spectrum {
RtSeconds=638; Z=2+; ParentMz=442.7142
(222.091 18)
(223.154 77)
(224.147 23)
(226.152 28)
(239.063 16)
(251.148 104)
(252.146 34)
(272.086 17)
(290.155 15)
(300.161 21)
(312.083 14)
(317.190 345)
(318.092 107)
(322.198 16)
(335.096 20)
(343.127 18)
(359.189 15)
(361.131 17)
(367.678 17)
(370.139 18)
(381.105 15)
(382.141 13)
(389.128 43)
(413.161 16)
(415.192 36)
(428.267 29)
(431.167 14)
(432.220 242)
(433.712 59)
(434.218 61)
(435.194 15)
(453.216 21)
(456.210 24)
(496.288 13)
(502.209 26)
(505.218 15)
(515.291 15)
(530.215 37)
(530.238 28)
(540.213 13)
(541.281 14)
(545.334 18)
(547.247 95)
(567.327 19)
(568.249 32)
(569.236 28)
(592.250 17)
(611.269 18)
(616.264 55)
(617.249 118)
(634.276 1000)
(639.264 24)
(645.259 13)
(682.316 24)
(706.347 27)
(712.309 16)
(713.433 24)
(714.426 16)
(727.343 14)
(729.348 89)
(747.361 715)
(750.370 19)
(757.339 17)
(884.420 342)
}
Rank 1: HLSDDAAR (confidence 0.99)
PTMs: none
Monoisotopic mass: 883.4148 Da
Error: -1.1 ppm
Matched intensity: 81%
Bond coverage: 6 of 7
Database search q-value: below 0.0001
Protein match: Tryptophan halogenase superfamily protein (CCNA_01023, A0A0H3C756)
Neutral mass: 883.414 Da
Fragment ions: 317.190: y3, 432.220: y4, 547.247: y5, 634.276: y6, 747.361: y7, 251.148: b2, 453.216: b4, 639.264: b6, 300.161: y3-NH3, 415.192: y4-NH3, 530.215: y5-NH3, 616.264: y6-H2O, 617.249: y6-NH3, 729.348: y7-H2O, 435.194: b4-H2O, 223.154: a2, 433.712: precursor-H2O++, 884.420: precursor, 318.092: internal SDD, 389.128: internal SDDA, 434.218: precursor-H2O++ 13C

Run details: The sample was prepared from Caulobacter vibrioides NA1000. Sample details: strain: NA1000; material: whole cells. Proteins were proteolysed with trypsin. For these measurements the instrument was timsTOF Pro.